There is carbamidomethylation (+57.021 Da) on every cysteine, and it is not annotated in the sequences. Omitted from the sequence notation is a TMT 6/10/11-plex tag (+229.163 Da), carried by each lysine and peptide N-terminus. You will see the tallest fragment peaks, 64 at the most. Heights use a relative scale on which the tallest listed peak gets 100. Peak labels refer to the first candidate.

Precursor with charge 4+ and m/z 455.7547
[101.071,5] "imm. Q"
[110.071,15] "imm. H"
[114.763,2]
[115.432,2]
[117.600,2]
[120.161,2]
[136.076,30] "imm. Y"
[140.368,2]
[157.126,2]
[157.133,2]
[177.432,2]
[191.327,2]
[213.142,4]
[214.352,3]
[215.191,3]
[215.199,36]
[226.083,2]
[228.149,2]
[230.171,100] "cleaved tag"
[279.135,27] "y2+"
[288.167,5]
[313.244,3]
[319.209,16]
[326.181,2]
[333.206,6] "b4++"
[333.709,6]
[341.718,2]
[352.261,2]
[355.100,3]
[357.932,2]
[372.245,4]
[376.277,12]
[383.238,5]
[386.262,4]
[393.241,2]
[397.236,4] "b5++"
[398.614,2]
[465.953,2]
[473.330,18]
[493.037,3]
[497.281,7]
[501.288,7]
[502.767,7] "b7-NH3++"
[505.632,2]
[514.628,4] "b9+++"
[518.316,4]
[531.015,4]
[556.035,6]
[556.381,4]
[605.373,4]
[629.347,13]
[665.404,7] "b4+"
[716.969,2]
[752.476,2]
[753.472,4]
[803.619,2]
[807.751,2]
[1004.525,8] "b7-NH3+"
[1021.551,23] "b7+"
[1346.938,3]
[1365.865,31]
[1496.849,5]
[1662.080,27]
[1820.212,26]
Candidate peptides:
#1 R(me2)GGHQNNYKPY	35%
Neutral mass: 1818.990 Da

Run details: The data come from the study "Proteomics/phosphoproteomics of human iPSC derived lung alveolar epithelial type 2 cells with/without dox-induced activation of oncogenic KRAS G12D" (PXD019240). The biological source of the sample is Homo sapiens. Conditions of this sample: strain: iPSC line with NKX2-1 GFP and SFTPC tdTomato reporters; material: iPSC-derived alveolar epithelial type 2 cells; genotype: doxycycline-inducible KRAS G12D in AAVS1; extract: whole proteome; tmt mix: doxycycline vs vehicle. Protein cleavage by trypsin. Note that the instrument was Q Exactive HF-X. Fragment peaks have been charge-reduced to 1+ wherever their charge could be determined.